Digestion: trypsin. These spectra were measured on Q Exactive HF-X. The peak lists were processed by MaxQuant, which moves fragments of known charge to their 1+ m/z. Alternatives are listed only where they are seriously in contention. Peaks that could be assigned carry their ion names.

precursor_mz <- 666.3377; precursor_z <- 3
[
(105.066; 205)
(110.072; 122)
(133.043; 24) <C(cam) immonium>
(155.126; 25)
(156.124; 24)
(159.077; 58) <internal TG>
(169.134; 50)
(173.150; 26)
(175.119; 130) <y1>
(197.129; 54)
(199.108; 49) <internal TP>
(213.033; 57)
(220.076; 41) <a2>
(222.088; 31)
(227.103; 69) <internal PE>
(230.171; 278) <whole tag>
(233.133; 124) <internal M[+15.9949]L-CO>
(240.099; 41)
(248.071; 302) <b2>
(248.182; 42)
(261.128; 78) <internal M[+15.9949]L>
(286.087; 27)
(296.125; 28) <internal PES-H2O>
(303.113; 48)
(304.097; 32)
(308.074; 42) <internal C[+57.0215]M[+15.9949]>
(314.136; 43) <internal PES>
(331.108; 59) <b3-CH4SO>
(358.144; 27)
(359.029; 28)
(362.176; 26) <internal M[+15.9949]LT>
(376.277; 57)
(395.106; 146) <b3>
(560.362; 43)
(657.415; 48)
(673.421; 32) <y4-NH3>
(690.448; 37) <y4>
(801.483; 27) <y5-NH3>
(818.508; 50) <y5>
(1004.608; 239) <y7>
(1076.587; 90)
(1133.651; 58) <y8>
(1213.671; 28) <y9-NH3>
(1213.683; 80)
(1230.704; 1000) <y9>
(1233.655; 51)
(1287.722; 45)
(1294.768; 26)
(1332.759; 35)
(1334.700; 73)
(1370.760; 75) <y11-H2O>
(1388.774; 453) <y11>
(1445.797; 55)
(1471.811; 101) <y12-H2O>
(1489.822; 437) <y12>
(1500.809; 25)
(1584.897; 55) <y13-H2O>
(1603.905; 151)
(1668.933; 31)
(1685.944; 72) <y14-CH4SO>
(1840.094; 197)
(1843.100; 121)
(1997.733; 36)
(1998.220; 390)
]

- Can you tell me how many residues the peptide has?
  Peptide length = 16 residues.

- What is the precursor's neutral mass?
  The expression (m/z − 1.00728) × 3 evaluates to 1995.991 Da.

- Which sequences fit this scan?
  SC[+57.0215]M[+15.9949]LTGTPESVQSAK[+229.1629]R
Conf.: 99%

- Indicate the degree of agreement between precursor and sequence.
  By calculation the m/z is 666.3380, which means an error of -0.4 ppm.

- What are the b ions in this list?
  b2 and b3.

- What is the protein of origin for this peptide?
  Far upstream element-binding protein 1 (FUBP1, Q96AE4), residues 147 to 162.